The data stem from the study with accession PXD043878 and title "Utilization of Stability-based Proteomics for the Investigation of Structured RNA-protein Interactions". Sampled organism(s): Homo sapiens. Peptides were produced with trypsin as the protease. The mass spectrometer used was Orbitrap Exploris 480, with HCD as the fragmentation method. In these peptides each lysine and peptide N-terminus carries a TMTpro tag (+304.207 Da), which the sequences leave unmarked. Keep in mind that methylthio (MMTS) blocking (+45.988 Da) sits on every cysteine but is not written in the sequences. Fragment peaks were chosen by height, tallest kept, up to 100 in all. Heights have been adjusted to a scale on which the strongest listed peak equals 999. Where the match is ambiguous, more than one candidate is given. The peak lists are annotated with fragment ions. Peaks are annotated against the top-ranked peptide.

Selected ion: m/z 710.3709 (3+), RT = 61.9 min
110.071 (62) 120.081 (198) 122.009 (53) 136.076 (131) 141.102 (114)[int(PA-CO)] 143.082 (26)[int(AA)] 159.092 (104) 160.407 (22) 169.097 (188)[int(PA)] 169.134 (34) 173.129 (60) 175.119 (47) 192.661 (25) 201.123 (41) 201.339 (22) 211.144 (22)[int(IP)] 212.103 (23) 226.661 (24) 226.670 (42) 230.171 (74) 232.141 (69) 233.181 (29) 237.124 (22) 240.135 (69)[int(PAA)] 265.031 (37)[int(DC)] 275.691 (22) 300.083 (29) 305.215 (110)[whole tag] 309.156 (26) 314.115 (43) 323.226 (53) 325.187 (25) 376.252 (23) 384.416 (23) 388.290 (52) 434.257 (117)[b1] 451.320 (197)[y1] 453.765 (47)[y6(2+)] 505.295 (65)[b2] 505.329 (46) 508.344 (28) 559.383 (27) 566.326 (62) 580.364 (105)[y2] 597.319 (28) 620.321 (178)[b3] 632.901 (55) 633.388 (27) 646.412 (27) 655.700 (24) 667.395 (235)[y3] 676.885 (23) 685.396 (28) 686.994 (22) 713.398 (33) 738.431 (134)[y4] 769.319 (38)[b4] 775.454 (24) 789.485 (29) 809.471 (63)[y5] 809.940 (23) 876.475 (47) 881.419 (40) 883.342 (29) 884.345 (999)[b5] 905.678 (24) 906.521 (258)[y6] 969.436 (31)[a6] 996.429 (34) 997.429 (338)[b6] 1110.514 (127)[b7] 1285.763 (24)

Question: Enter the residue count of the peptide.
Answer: The peptide is 14 residues long.

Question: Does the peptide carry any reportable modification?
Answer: Modifications to report: none.

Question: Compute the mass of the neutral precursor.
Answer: 2128.091 Da, from (m/z − 1.00728) × 3.

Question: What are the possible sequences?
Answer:
1. EADCDILIPAASEK (confident, 99%)

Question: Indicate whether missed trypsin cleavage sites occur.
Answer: The peptide contains none.

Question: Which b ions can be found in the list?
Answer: b1, b2, b3, b4, b5, b6 and b7.

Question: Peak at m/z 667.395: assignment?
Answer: m/z 667.395 is identified as y3, representing the last 3 residues (SEK), charge 1+.